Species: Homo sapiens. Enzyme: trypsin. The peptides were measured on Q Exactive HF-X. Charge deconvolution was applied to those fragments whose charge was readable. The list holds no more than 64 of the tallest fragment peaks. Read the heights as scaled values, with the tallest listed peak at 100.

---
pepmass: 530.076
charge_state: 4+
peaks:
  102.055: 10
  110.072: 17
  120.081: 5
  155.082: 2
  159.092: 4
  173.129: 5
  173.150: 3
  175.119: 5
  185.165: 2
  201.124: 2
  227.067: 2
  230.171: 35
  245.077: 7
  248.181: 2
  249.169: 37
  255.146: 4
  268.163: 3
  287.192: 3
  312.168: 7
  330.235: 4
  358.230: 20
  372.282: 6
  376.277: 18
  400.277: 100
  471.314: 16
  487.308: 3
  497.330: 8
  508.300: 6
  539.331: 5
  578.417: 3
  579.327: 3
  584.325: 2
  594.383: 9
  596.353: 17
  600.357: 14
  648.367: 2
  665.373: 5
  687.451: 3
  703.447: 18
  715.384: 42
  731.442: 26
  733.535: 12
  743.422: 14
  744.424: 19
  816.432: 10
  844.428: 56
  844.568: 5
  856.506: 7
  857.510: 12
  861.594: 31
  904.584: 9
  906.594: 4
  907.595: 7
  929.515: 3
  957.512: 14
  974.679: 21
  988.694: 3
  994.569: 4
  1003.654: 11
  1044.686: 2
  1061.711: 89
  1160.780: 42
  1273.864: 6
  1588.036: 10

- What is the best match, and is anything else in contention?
  [TMT6plex]-QLEDELVSLQK[TMT6plex]K[TMT6plex], probability 99%

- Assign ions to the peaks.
  y1 376.277, y2 733.535, y3 861.594, y4 974.679, y5 1061.711, y6 1160.780, y7 1273.864, b1 358.230, b2 471.314, b3 600.357, b4 715.384, b5 844.428, b6 957.512, y3-NH3 844.568, y5-NH3 1044.686, a1 330.235, a5 816.432, a6 929.515, SL-CO internal 173.129, SL internal 201.124, ED-H2O internal 227.067, ED internal 245.077, E immonium 102.055, tag ion 230.171

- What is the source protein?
  Tropomyosin alpha-1 chain (TPM1, P09493), residues 38 to 49.

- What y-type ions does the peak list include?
  y1, y2, y3, y4, y5, y6 and y7.

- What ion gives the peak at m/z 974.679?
  That's y4 at m/z 974.679, in other words the last 4 residues (LQKK), charge 1+.

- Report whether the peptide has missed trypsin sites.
  It contains 1, located after K11.